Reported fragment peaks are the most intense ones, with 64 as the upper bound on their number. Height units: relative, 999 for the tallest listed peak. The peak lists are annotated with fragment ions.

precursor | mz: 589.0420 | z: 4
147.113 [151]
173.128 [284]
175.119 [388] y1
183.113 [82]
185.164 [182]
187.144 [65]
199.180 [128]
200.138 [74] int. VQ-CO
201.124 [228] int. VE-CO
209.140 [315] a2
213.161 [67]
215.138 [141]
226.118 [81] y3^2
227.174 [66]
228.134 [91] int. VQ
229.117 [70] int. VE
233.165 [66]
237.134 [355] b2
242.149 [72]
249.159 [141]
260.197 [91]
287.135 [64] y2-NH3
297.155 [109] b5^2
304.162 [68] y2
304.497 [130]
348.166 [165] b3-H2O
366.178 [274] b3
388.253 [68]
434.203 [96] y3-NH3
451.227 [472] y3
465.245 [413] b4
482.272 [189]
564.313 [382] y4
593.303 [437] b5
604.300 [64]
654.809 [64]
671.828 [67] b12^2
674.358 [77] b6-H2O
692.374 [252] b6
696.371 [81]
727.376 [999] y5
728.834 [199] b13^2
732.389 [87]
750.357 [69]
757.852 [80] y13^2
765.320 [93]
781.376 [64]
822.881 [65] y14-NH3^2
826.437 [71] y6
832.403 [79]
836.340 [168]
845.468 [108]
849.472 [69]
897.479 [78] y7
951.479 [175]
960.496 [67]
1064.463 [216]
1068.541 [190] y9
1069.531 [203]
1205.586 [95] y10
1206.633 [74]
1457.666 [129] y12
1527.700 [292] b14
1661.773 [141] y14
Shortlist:
* HVEVQVFGDHHGNAVYLFER (99%)
Mods: none
Precursor mass error: -0.5 ppm
Bond coverage: 17 of 19
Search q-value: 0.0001
From protein: Methylcrotonoyl-CoA carboxylase subunit alpha, mitochondrial (MCCC1, Q96RQ3)
Residues: 255-274
Neutral mass: 2352.139 Da
Residues whose order the peaks leave open: H1-V2, D9-H10

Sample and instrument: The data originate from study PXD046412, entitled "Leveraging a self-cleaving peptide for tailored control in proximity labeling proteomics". Source species: Homo sapiens. The study tests a T2A self-cleaving peptide and a non-cleavable mutant as matched controls for TurboID proximity labeling, so that the protein of interest is present in both experimental and control setups. It is applied to find interactors of the glucocorticoid receptor and the SARS-CoV-2 nucleocapsid and NSP7 proteins in doxycycline-inducible human cells. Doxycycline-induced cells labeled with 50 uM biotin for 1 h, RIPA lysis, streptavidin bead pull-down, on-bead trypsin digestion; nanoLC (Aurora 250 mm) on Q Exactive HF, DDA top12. Recorded for this sample: material: cells; extract: streptavidin pull-down of biotinylated proteins. Digestion of the proteins employed trypsin. Tandem mass spectra were obtained on Q Exactive HF. These are deconvoluted peaks, so an ion of higher charge, the precursor included, can appear at its 1+ m/z.